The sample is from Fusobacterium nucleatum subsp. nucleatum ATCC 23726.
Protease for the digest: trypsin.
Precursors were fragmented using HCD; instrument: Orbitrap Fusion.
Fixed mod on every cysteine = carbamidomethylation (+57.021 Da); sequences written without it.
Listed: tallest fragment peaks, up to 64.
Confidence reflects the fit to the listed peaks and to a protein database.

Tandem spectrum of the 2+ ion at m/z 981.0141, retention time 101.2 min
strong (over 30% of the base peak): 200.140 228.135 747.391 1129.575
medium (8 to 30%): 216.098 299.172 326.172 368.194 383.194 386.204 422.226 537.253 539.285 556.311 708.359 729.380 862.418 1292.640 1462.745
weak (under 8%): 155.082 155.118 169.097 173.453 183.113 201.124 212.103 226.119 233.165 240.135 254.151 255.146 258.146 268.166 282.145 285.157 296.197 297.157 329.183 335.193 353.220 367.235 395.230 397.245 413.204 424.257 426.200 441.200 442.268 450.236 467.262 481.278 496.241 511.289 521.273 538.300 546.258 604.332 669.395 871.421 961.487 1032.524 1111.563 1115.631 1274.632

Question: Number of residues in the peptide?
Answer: 19 amino acid residues.

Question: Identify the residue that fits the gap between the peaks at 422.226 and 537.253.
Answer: The spacing comes out at 115.027. That corresponds to aspartate (D), residue mass 115.027.

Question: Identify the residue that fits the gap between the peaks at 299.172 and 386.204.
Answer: The gap is 87.032, which matches serine (S), residue mass 87.032.

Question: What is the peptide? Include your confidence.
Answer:
1. NIASLGIYPAVDPLDSTSK	99%

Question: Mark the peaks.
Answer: 747.391 [y7], 1129.575 [y11], 228.135 [b2], 200.140 [a2], 1292.640 [y12], 383.194 [int. PAVD], 862.418 [y8], 299.172 [b3], 368.194 [b4-H2O], 422.226 [y4], 537.253 [y5], 326.172 [int. DPL], 556.311 [b6], 539.285 [b6-NH3], 729.380 [y7-H2O], 386.204 [b4], 1462.745 [y14], 329.183 [int. ASLG], 961.487 [y9], 538.300 [b6-H2O], 441.200 [int. DPLD], 1032.524 [y10], 258.146 [int. SLG], 169.097 [int. PA], 268.166 [int. PAV], 240.135 [int. SLG-H2O], 282.145 [b3-NH3], 201.124 [int. SL], 183.113 [int. SL-H2O], 481.278 [b5-H2O], 1111.563 [y11-H2O], 1274.632 [y12-H2O], 335.193 [y3], 669.395 [b7], 413.204 [int. PLDS]

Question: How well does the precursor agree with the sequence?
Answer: Compared with the calculated m/z (981.0149), the error amounts to -0.9 ppm.

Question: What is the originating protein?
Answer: ATP synthase subunit beta (atpD, Q8RGE2), residues 325 to 343.

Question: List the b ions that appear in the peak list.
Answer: b2, b3, b4, b6 and b7.